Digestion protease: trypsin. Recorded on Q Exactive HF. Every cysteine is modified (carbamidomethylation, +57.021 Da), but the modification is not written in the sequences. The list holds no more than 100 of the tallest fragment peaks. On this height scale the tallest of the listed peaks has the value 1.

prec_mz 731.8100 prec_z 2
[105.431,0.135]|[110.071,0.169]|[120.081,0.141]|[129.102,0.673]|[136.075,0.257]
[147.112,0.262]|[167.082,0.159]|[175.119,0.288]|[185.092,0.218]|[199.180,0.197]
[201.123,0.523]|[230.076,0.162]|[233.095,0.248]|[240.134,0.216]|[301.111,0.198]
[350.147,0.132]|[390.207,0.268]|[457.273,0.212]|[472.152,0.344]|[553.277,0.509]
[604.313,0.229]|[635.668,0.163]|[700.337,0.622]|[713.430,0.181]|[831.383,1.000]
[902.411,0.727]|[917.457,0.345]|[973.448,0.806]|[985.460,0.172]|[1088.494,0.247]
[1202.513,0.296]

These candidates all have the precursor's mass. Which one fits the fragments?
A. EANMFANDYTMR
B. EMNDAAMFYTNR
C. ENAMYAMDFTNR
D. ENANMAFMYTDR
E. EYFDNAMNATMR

The answer is EMNDAAMFYTNR, option B. The number of matched b and y ions is 1 for A, 9 for B, 2 for C, 1 for D and 1 for E.

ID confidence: firm
Interpreted peaks:
y1: 175.119
y3: 390.207
y4: 553.277
y5: 700.337
y6: 831.383
y7: 902.411
y8: 973.448
y9: 1088.494
y10: 1202.513
b4-H2O: 472.152
a2: 233.095
internal-ND: 230.076
internal-NDA: 301.111
immonium F: 120.081
immonium Y: 136.075